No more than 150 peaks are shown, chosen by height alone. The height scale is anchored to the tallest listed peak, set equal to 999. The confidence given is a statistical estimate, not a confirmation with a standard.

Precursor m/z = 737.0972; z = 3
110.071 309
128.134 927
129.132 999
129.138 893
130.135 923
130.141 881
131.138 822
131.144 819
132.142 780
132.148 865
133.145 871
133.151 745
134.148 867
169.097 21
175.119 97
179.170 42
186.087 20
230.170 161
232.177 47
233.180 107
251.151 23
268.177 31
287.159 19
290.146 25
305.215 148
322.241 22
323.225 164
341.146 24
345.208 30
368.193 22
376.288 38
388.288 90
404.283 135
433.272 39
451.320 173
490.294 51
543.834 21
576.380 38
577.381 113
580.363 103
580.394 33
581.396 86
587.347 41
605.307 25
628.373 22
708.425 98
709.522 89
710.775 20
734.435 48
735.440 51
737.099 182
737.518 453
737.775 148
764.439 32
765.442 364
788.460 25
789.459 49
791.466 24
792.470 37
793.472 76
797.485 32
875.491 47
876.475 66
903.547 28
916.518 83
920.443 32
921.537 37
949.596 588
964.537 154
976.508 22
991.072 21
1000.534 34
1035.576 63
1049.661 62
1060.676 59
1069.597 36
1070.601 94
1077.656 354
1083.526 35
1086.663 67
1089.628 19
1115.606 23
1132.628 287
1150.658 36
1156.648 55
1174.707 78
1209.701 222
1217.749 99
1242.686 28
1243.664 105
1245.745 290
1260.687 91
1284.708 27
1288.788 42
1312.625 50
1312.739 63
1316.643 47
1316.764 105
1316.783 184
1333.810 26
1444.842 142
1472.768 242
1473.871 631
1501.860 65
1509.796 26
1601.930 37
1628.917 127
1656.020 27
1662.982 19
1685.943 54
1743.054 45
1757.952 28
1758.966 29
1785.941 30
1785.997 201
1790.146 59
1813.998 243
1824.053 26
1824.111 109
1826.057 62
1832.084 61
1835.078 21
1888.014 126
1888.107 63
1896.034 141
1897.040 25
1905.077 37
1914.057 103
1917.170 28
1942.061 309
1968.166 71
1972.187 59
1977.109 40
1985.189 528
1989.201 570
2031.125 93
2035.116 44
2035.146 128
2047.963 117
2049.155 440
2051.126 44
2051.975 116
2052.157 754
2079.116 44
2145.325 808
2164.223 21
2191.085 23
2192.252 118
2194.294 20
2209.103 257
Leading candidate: [TMTpro]-K[TMTpro]PDQPAAQGQEK[TMTpro]
Estimated confidence: 0.99
PTMs: a TMTpro tag on the N-terminus, a TMTpro tag on K1 and a TMTpro tag on K12
Chemical formula: C78[13C]21H164N20[15N]6O29
Monoisotopic mass: 2208.2684 Da
Precursor mass error: +0.6 ppm
Matched intensity: 59%
Bonds covered: 10 of 11
Protein: DEAH-box helicase 37 (Dhx37, A0ABK0LZ73)
Protein's organism: Rattus norvegicus
Labelled peaks:
tag reporter: 128.13
tag reporter: 129.13
tag reporter: 129.14
tag reporter: 130.14
tag reporter: 130.14
tag reporter: 131.14
tag reporter: 131.14
tag reporter: 132.14
tag reporter: 132.15
tag reporter: 133.15
tag reporter: 133.15
tag reporter: 134.15
intact tag: 305.22
internal-PDQ: 341.15
internal-QPAA: 368.19
y1: 451.32
y2: 580.36
y3: 708.43
a1: 709.52
precursor^3: 737.10
y4: 765.44
y5-18: 875.49
y5-17: 876.48
b3: 949.60
y6: 964.54
y7: 1035.58
a4: 1049.66
b4: 1077.66
y8-17: 1115.61
y8: 1132.63
b5: 1174.71
a6: 1217.75
y9-18: 1242.69
y9-17: 1243.66
b6: 1245.75
y9: 1260.69
a7: 1288.79
b7: 1316.78
b8: 1444.84
y11: 1472.77
a9: 1473.87
b9: 1501.86

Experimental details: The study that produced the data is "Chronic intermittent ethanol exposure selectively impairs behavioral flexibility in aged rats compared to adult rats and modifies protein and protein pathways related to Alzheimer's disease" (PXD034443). The sample was prepared from Rattus norvegicus. The proteins underwent trypsin digestion. The mass spectrometer used for acquisition was Q Exactive HF.